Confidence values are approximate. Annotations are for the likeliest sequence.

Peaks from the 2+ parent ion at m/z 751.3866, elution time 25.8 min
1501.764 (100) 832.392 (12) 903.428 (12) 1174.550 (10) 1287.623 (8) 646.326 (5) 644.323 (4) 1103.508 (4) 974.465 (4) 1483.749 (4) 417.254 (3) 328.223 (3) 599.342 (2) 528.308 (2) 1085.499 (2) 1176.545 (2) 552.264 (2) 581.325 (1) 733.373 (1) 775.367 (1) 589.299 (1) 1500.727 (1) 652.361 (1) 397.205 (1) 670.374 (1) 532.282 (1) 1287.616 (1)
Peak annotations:
y4+: 417.254
y5+ +D: 532.282
y6+ +G: 589.299
y7+ +G: 646.326
y8+ +E: 775.367
y9+ +G: 832.392
y10+ +A: 903.428
y11+ +A: 974.465
y12+ +E: 1103.508
y12++: 552.264
y13+ +A: 1174.550
y14+ +L: 1287.623
y14++: 644.323
b3+ +TLL: 328.223
b5+ +AE: 528.308
b6+ +A: 599.342
b7+ +A: 670.374
b12+: 1085.499
b6-H2O+: 581.325
b7-H2O+: 652.361
prec+: 1501.764
Suggested sequence: TLLAEAAGEGGDGRGK 99%
Calculated mass: 1500.7532 Da | Precursor mass error: +3.6 ppm | Cleavages seen: 11 of 15 | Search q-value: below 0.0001 | Protein match: Gliding motility lipoprotein GldK (gldK, A0A3M7L8S6) | Stretches of unproven order: T1-L2, G13-K16

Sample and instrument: organism=Chryseobacterium nematophagum. Conditions of this sample: material: culture supernatant (secreted proteins); genotype: wild type; time: overnight culture; extract: TCA precipitation. Digestion of the proteins employed trypsin. Instrument = timsTOF HT.